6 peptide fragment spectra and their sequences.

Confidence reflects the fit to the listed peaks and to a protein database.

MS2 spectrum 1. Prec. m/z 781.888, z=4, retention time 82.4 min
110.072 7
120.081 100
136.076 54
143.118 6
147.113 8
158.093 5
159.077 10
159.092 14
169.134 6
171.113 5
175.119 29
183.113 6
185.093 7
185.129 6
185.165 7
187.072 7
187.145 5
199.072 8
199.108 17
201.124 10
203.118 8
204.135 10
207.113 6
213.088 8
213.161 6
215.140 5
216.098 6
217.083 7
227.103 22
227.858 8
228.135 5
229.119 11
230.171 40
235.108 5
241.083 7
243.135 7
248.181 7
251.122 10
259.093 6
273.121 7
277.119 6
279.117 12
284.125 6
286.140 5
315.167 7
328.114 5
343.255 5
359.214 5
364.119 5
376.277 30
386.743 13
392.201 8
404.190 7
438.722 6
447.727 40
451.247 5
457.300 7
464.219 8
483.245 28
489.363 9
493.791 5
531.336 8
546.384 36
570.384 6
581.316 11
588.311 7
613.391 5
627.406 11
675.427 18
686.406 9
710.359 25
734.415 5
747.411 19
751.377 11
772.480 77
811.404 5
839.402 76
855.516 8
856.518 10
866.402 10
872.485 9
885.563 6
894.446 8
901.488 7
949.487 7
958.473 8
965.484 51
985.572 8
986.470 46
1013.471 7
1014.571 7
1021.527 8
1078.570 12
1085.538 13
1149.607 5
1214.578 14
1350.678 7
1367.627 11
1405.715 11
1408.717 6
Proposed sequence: [TMT6plex]-STYEEFVEGTGSFEEDTTLPEGLK[TMT6plex] selected as M+1 (0.99)
Bonds covered: 12 of 23; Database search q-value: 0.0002; From protein: AFG3 like matrix AAA peptidase subunit 2, isoform A (Afg3l2, Q8T4G5); Organism: Drosophila melanogaster
Explained peaks:
120.081  immonium F
136.076  immonium Y
216.098  int. GTG
230.171  cleaved tag
284.125  int. PEG
286.140  int. VEG
376.277  y1
386.743  y5++
489.363  y2
546.384  y3
581.316  b3
675.427  y4
710.359  b4
772.480  y5
811.404  a5
839.402  b5
885.563  y6
958.473  a6
986.470  b6
1085.538  b7
1214.578  b8

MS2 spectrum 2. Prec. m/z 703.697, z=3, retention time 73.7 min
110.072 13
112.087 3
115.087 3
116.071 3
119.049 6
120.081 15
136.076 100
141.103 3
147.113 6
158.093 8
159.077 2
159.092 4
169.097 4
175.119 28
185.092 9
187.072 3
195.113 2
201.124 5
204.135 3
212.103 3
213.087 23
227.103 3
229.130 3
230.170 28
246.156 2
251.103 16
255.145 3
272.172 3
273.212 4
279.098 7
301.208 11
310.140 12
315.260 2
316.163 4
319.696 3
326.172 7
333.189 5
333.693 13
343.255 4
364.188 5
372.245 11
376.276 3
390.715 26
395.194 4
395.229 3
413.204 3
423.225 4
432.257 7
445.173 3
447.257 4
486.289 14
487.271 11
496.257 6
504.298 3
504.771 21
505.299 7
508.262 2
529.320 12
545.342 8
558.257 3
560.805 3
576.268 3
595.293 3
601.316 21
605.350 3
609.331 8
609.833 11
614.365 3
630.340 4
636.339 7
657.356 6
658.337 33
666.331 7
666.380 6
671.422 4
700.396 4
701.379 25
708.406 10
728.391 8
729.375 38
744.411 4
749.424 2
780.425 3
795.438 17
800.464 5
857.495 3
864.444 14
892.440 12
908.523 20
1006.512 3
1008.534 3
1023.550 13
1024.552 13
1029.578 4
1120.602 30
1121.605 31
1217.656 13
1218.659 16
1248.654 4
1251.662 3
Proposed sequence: [TMT6plex]-AANN[Deamidated]GAYPPDLSYIVSAR (0.85); else [TMT6plex]-AAN[Deamidated]NGAYPPDLSYIVSAR (0.10)
Bonds covered: 17 of 17; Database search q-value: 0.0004; From protein: Cytochrome c1, heme protein, mitochondrial (Cyt-c1, Q9VRL0); Organism: Drosophila melanogaster
Explained peaks under the best match:
112.087  immonium R-NH3
136.076  immonium Y
158.093  y1-NH3
159.077  int. SA
175.119  y1
185.092  int. PD-CO
195.113  int. PP
201.124  int. LS
213.087  int. PD
229.130  y2-NH3
230.170  cleaved tag
246.156  y2
251.103  int. SY
273.212  a1
301.208  b1
310.140  int. PPD
316.163  y3-NH3
326.172  int. PDL
333.189  y3
364.188  int. LSY
372.245  b2
413.204  int. PDLS
423.225  int. PPDL
432.257  y4
486.289  b3
545.342  y5
560.805  y10++
576.268  int. PDLSY
601.316  b4
609.331  y11++
609.833  y11++ 13C
630.340  a5
658.337  b5
701.379  a6
708.406  y6
729.375  b6
795.438  y7
864.444  a7
892.440  b7
908.523  y8
1023.550  y9
1024.552  y9 13C
1120.602  y10
1121.605  y10 13C
1217.656  y11
1218.659  y11 13C

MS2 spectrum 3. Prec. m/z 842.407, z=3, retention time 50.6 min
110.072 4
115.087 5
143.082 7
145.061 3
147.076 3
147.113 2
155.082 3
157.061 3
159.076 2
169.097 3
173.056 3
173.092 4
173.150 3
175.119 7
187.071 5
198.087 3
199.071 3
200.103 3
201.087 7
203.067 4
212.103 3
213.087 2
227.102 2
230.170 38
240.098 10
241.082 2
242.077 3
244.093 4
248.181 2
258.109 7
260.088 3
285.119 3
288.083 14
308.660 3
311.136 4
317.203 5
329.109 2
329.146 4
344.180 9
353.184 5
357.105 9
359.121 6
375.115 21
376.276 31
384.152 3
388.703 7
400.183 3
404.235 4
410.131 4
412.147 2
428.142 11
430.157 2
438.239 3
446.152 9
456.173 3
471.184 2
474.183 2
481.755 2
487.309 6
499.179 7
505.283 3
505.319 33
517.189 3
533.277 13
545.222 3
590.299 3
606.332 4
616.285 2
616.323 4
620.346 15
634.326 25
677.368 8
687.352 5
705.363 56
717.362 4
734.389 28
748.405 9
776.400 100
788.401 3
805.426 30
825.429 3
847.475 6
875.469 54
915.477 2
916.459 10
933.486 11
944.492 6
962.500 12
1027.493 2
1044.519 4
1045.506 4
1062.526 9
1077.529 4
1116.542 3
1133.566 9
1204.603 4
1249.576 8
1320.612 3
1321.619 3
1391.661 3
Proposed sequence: [TMT6plex]-SSETAAVSN[Deamidated]GDAAAEQANDEK[TMT6plex] selected as M+1 (0.90)
Bonds covered: 19 of 20
Explained peaks:
115.087  int. AA-CO
143.082  int. AA
145.061  int. N[Deamidated]G-CO
155.082  int. TA-H2O
159.076  int. DA-CO
173.056  int. N[Deamidated]G
173.092  int. TA
187.071  int. DA
200.103  int. QA
201.087  int. AE
203.067  int. SN[Deamidated]
230.170  cleaved tag
240.098  int. EQ-H2O
242.077  int. SN[Deamidated]G-H2O
244.093  int. GDA
258.109  int. EQ
260.088  int. SN[Deamidated]G
288.083  int. N[Deamidated]GD
311.136  int. AEQ-H2O
317.203  b1
329.146  int. AEQ
359.121  int. NDE
375.115  int. SN[Deamidated]GD
376.276  y1
400.183  int. AAEQ
404.235  b2
430.157  int. ANDE
487.309  y2-H2O
505.283  a3
505.319  y2
533.277  b3
606.332  a4
620.346  y3
634.326  b4
677.368  a5
687.352  b5-H2O
705.363  b5
717.362  y4-NH3
734.389  y4
748.405  a6
776.400  b6
788.401  y5-NH3
805.426  y5
847.475  a7
875.469  b7
915.477  y6-H2O
916.459  y6-NH3
933.486  y6
944.492  b8-H2O
962.500  b8
1044.519  y7-H2O
1045.506  y7-NH3
1062.526  y7
1077.529  b9
1116.542  b10-H2O
1133.566  y8
1204.603  y9
1249.576  b11
1320.612  b12
1321.619  b12 13C
1391.661  b13

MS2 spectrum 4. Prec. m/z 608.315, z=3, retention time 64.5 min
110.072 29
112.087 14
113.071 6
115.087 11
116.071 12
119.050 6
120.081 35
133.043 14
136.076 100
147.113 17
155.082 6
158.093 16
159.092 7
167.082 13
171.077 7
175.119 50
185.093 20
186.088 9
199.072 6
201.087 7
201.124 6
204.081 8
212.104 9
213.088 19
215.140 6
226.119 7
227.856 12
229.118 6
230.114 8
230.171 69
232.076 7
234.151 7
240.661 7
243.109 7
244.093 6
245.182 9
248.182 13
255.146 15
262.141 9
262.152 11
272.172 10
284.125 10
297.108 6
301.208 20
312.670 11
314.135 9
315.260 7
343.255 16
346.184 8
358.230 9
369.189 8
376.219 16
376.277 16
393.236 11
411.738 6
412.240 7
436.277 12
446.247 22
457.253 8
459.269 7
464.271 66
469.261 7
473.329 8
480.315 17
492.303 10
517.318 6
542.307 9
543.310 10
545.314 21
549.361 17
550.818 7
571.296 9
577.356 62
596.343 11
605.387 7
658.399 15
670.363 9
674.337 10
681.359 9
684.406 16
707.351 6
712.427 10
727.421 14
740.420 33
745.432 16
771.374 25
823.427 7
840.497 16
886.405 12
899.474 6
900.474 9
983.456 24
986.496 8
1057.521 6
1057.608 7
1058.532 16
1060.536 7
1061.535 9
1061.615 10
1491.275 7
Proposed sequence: [TMT6plex]-AYIYVPDAENANPR selected as M+1 (0.99)
Bonds covered: 11 of 13; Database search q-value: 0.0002
Explained peaks:
112.087  immonium R-NH3
136.076  immonium Y
158.093  y1-NH3
175.119  y1
230.171  cleaved tag
255.146  y2-NH3
272.172  y2
284.125  int. PDA
301.208  b1
369.189  y3-NH3
436.277  a2
457.253  y4
464.271  b2
549.361  a3
571.296  y5
577.356  b3
712.427  a4
740.420  b4
771.374  y7
886.405  y8
983.456  y9

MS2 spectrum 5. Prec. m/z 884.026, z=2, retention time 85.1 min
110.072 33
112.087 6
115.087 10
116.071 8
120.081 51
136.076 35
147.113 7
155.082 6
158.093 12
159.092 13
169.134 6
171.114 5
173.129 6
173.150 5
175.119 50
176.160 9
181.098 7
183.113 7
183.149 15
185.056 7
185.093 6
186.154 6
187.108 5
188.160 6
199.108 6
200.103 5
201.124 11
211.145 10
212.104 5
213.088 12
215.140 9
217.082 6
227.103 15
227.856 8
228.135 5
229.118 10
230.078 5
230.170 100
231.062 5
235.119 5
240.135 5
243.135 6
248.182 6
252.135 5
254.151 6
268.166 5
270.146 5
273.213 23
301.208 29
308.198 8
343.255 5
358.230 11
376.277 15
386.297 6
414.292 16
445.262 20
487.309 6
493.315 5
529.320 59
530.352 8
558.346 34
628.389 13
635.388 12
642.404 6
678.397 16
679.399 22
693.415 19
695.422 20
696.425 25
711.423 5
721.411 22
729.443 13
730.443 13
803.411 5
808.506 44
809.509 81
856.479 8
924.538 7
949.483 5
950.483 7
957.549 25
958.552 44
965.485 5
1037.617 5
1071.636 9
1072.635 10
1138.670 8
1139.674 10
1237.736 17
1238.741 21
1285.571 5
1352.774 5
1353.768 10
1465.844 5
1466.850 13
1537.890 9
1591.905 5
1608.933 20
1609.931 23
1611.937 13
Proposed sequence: [TMT6plex]-ALDVTIDLPPLGGVR selected as M+2 (0.99)
Bonds covered: 8 of 14; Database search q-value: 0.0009; From protein: Peroxiredoxin-5 (Prx5, Q960M4); Organism: Drosophila melanogaster
Explained peaks:
112.087  immonium R-NH3
158.093  y1-NH3
175.119  y1
228.135  int. LGG
230.170  cleaved tag
268.166  int. PLG
273.213  a1
301.208  b1
308.198  int. LPP
386.297  a2
414.292  b2
529.320  b3
628.389  b4
678.397  y7-NH3
679.399  y7-NH3 13C
695.422  y7
696.425  y7 13C
711.423  b5-H2O
729.443  b5
730.443  b5 13C
808.506  y8
809.509  y8 13C
957.549  b7
958.552  b7 13C

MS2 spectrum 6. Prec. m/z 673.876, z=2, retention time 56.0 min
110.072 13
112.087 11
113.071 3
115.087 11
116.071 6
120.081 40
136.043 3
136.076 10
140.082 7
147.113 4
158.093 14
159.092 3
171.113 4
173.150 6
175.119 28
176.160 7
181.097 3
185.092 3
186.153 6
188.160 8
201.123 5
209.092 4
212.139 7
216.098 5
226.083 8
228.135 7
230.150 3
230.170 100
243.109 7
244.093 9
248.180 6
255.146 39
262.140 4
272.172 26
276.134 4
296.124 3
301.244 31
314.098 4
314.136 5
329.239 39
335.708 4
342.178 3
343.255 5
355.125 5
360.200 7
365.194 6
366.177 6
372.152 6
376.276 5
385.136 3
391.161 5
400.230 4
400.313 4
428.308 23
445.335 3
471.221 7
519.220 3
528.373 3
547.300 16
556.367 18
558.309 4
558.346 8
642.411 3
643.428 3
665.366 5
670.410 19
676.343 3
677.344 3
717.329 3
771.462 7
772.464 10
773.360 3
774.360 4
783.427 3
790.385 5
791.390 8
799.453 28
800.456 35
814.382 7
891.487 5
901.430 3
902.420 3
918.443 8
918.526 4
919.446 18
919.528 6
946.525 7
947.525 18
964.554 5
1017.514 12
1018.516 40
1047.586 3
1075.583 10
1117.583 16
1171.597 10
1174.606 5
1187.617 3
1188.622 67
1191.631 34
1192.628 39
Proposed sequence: [TMT6plex]-VVQNEFQPR selected as M+1 (0.99)
Bonds covered: 8 of 8; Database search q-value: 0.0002; From protein: Mitochondrial ribonuclease P protein 1 homolog (rswl, Q7JUX9); Organism: Drosophila melanogaster
Explained peaks:
112.087  immonium R-NH3
120.081  immonium F
158.093  y1-NH3
175.119  y1
230.170  cleaved tag
255.146  y2-NH3
272.172  y2
301.244  a1
329.239  b1
342.178  int. VQN
372.152  int. QNE
391.161  int. NEF
400.230  y3
400.313  a2
428.308  b2
471.221  int. VQNE
519.220  int. QNEF
528.373  a3
547.300  y4
556.367  b3
642.411  a4
670.410  b4
676.343  y5
677.344  y5 13C
771.462  a5
772.464  a5 13C
773.360  y6-NH3
774.360  y6-NH3 13C
790.385  y6
791.390  y6 13C
799.453  b5
800.456  b5 13C
918.443  y7
918.526  a6
919.446  y7 13C
919.528  a6 13C
946.525  b6
947.525  b6 13C
1017.514  y8
1018.516  y8 13C

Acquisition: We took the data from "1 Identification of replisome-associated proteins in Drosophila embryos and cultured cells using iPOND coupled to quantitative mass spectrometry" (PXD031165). The origin of the sample is Drosophila melanogaster. iPOND (isolation of proteins on nascent DNA) coupled to TMT quantitative proteomics was used to identify replication fork-associated proteins in post-MZT Drosophila embryos and cultured S2 cells. EdU pulse-labelled samples were compared with thymidine chase controls across biological replicates multiplexed in one TMT experiment per system. Experimental condition: extract: iPOND streptavidin pull-down of EdU-labelled nascent chromatin; multiplexed conditions: EdU pulse and thymidine chase replicates. The sample was digested using trypsin. Fragmented using HCD.